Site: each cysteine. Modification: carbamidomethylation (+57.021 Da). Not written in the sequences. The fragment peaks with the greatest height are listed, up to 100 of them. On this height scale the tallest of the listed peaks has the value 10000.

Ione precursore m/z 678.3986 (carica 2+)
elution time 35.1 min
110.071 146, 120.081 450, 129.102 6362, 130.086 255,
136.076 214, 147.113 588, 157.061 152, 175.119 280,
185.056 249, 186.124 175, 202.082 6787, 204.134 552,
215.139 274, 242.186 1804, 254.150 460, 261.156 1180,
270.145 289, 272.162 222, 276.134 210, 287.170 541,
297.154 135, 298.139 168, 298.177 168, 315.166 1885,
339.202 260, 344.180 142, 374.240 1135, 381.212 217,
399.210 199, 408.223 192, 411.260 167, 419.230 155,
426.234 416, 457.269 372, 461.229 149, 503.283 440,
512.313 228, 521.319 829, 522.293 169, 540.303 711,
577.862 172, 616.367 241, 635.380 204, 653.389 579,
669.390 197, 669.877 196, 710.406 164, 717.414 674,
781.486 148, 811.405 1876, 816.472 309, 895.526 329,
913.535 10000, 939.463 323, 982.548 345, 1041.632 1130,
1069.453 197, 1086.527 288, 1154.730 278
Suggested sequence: SNLKPVTLELGGK
Est. probability: 0.99
Alternatives: none in contention
Precursor error: +0.5 ppm; Intensity explained: 84%; Cleavages seen: 10 of 12; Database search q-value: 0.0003; Precursor neutral mass: 1354.783 Da; Stretches of unproven order: S1-N2, P5-V6
Peak annotations: 913.535 y9, 202.082 b2, 129.102 y1-H2O, 315.166 b3, 242.186 internal-LK, 261.156 y3, 374.240 y4, 1041.632 y10, 521.319 y10^2, 540.303 internal-PVTLE, 717.414 y7, 147.113 y1, 653.389 internal-PVTLEL, 204.134 y2, 287.170 a3, 503.283 y5, 426.234 b4-NH3, 457.269 y9^2, 982.548 b9, 895.526 y9-H2O, 215.139 internal-TL, 130.086 y1-NH3, 185.056 b2-NH3, 616.367 y6, 512.313 y10-H2O^2, 669.390 prec-H2O^2, 186.124 y2-H2O, 577.862 y11^2, 298.177 internal-PVT, 298.139 b3-NH3, 411.260 internal-PVTL, 344.180 internal-TLE, 297.154 b3-H2O

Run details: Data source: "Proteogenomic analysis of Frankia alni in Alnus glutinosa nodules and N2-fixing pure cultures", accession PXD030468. Pellets lysed in LDS buffer with bead-beating, short SDS-PAGE, single-band in-gel reduction, iodoacetamide alkylation and trypsin digestion. NanoLC C18 60 min gradient on a Q Exactive HF, Top20 data-dependent acquisition, spectral counting. Recorded for this sample: organism: Frankia alni; strain: ACN14a. Digestion of the proteins employed trypsin. The instrument was Q Exactive HF.